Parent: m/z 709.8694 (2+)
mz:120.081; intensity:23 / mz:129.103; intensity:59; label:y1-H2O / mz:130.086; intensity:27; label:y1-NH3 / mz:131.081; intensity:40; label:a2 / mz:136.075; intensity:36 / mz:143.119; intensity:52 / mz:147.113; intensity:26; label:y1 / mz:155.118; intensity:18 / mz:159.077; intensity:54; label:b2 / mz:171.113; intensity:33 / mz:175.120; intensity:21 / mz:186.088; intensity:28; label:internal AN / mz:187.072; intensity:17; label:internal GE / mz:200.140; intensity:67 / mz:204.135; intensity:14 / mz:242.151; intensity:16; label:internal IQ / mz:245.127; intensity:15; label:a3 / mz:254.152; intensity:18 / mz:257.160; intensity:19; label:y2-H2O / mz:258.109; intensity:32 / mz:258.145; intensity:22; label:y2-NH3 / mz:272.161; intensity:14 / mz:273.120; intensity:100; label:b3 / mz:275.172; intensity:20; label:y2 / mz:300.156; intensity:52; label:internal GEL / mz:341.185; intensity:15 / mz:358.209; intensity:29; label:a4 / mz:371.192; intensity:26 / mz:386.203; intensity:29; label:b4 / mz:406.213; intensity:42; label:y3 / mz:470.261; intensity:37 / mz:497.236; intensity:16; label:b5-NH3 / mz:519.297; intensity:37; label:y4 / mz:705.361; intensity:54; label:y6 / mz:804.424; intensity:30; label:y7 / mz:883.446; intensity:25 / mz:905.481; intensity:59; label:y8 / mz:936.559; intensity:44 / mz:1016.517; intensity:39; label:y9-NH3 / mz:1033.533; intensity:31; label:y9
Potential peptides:
#1 SANIQTVGELMQK - 99%
Theoretical neutral mass: 1417.7235 Da | Precursor error: +0.5 ppm | Intensity explained: 65% | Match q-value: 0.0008 | Stretches of unproven order: S1-A2, G8-E9

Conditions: The sample was digested using trypsin. How were the spectra acquired? On Q Exactive, using HCD.